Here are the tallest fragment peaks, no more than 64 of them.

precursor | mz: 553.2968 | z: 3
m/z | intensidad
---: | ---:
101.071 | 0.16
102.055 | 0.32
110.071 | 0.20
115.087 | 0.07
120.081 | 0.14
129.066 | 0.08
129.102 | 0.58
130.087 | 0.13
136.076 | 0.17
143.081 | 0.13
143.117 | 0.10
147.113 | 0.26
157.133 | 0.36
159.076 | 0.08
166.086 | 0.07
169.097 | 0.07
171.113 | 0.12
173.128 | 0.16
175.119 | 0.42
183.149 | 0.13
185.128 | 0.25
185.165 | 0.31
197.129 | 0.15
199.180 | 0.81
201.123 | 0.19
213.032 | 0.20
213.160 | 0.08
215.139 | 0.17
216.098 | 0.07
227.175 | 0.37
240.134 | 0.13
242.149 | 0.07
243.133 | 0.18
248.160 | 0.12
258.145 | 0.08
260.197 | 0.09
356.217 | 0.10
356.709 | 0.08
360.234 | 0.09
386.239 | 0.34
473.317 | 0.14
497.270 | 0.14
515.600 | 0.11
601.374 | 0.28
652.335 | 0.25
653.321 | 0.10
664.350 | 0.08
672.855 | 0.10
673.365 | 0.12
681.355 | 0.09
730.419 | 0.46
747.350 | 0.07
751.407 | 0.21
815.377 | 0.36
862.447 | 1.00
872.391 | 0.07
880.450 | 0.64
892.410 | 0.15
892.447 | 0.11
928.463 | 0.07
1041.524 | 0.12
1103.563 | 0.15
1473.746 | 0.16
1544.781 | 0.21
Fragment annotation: 175.119 -> y1, 360.234 -> y2, 473.317 -> y3, 601.374 -> y4, 730.419 -> y5, 672.855 -> y10++, 1473.746 -> y11, 1544.781 -> y12, 515.600 -> y12+++, 185.128 -> b2, 815.377 -> b7, 928.463 -> b8, 356.709 -> y5-H2O++, 664.350 -> y10-NH3++, 157.133 -> a2, 101.071 -> Imm-Q, 102.055 -> Imm-E
Putative IDs:
  LAEKDEEIEQIK[Carbamidomethyl]R, probability 90%
Mods: carbamidomethylation on K12; Molecular formula: C70H120N20O26; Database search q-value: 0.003; Neutral mass: 1656.869 Da; Stretches of unproven order: K4-E7

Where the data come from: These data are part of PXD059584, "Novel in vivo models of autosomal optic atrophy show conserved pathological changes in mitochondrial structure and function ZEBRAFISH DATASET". The analysed material came from Danio rerio. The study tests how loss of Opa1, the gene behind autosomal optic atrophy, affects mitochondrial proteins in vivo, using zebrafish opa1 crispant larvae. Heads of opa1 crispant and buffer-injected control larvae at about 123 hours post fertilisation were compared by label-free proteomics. Recorded for this sample: material: larval heads. Peptides were generated by digestion with trypsin. Instrument | Q Exactive. Fragments with a clear isotope pattern were recalculated as singly charged ions.